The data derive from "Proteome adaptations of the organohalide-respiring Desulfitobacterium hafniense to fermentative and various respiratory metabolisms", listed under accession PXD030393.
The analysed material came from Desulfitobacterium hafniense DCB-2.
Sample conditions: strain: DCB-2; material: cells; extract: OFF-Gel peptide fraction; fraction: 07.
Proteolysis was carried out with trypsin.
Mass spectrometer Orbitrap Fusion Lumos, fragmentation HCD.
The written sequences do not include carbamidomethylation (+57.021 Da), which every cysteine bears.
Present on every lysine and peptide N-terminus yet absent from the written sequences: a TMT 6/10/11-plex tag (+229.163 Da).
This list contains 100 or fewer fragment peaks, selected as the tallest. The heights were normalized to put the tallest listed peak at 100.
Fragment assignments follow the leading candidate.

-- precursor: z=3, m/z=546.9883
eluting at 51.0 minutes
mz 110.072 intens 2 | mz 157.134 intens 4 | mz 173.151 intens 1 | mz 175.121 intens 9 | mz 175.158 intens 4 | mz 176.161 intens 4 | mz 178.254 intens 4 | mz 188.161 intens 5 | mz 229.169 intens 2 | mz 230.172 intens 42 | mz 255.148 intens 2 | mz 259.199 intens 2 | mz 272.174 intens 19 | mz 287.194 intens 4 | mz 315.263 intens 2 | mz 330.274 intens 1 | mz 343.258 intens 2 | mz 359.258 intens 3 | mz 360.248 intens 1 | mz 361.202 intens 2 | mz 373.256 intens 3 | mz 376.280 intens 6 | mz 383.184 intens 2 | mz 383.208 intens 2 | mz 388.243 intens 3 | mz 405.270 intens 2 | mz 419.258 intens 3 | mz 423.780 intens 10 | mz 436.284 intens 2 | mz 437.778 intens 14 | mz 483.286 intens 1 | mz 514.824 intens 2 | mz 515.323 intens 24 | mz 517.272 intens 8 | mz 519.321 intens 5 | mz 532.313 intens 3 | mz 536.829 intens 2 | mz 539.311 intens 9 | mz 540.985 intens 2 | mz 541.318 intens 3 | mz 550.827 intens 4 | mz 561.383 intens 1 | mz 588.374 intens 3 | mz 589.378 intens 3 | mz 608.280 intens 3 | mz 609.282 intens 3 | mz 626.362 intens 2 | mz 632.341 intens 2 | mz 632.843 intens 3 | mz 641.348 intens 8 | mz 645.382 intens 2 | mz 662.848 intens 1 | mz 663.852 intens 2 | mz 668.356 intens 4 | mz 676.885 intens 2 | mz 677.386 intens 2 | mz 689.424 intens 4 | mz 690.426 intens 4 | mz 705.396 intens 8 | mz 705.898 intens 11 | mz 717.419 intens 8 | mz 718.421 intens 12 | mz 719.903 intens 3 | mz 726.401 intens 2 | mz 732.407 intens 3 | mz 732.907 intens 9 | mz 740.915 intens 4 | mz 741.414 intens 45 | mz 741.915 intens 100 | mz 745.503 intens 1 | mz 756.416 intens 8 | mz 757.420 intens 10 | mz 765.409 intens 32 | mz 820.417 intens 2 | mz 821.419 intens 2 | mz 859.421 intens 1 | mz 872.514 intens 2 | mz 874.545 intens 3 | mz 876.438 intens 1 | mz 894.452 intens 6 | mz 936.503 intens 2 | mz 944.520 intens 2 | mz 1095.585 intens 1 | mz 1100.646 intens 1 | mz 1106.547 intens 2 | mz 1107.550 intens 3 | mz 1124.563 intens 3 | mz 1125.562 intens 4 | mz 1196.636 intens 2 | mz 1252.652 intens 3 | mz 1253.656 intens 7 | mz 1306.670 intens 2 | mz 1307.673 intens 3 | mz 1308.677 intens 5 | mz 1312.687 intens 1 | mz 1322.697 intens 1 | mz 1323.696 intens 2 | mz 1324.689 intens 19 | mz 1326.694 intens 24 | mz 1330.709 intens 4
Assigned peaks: y(1) +K at 376.280, y(2) +M[Dioxidation] at 539.311, y(3) +E at 668.356, y(4) +P at 765.409, y(4)++ at 383.208, y(5) +E at 894.452, y(6)++ +K at 626.362, y(7)++ +T at 676.885, b(1) +G at 287.194, b(2) +T at 388.243, b(3) +K at 745.503, b(3)++ at 373.256, b(4) +E at 874.545, b(4)++ at 437.778, b(6) +PE at 1100.646, b(6)++ at 550.827, b(7)++ +M[Dioxidation] at 632.341, y(5)-H2O at 876.438, a(1) at 259.199, a(2) at 360.248, p-H2O+++ at 540.985, p-NH3+++ at 541.318, whole tag at 230.172, y(7)++ isotope at 677.386
Interpretation: GTKEPEM[Dioxidation]K
Reliability: probable
Close rivals: none close
Chemical formula: C62[13C]12H126N13[15N]3O22S
Monoisotopic mass: 1637.9267 Da
Precursor mass error: +10.0 ppm
Matched intensity: 24%
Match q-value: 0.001
Residues the ladder does not order: none